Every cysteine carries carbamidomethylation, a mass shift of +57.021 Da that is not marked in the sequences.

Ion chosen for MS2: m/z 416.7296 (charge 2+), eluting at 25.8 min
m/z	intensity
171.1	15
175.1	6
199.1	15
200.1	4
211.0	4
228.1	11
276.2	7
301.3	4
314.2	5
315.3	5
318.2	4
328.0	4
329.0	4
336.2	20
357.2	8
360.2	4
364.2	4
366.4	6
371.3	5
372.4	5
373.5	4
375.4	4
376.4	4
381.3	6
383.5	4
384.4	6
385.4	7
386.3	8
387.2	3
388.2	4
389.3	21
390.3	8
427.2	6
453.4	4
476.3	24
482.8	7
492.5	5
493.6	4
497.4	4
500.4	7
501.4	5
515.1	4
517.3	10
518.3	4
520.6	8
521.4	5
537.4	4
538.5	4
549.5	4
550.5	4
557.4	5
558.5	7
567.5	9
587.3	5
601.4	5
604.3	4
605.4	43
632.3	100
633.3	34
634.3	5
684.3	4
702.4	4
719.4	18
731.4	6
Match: INESLTR [0.99]
Elemental formula: C34H61N11O13
Precursor mass error: -0.5 ppm
Share of listed intensity explained: 28%
Protein: Sorting nexin-41 (SNX41, Q04053)
Precursor neutral mass: 831.445 Da
Fragment assignments:
171.1	15	?
175.1	6	y1
199.1	15	?
200.1	4	?
211.0	4	b2-17
228.1	11	b2
276.2	7	y2
301.3	4	?
314.2	5	?
315.3	5	?
318.2	4	?
328.0	4	?
329.0	4	?
336.2	20	?
357.2	8	b3
360.2	4	?
364.2	4	?
366.4	6	?
371.3	5	?
372.4	5	?
373.5	4	?
375.4	4	?
376.4	4	?
381.3	6	?
383.5	4	?
384.4	6	?
385.4	7	?
386.3	8	?
387.2	3	?
388.2	4	?
389.3	21	y3
390.3	8	y3 isotope
427.2	6	b4-17
453.4	4	?
476.3	24	y4
482.8	7	?
492.5	5	?
493.6	4	?
497.4	4	?
500.4	7	?
501.4	5	?
515.1	4	?
517.3	10	?
518.3	4	?
520.6	8	?
521.4	5	?
537.4	4	?
538.5	4	?
549.5	4	?
550.5	4	?
557.4	5	?
558.5	7	?
567.5	9	?
587.3	5	?
601.4	5	?
604.3	4	?
605.4	43	y5
632.3	100	?
633.3	34	?
634.3	5	?
684.3	4	?
702.4	4	y6-17
719.4	18	y6
731.4	6	?

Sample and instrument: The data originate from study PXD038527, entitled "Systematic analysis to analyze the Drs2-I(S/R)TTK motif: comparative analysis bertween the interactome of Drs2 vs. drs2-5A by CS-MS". Organism: Saccharomyces cerevisiae. Proteolysis was carried out with trypsin. Fragmentation by CID; spectra measured on LTQ Orbitrap Velos. Low-resolution MS/MS; allow 0.5 m/z on fragment masses.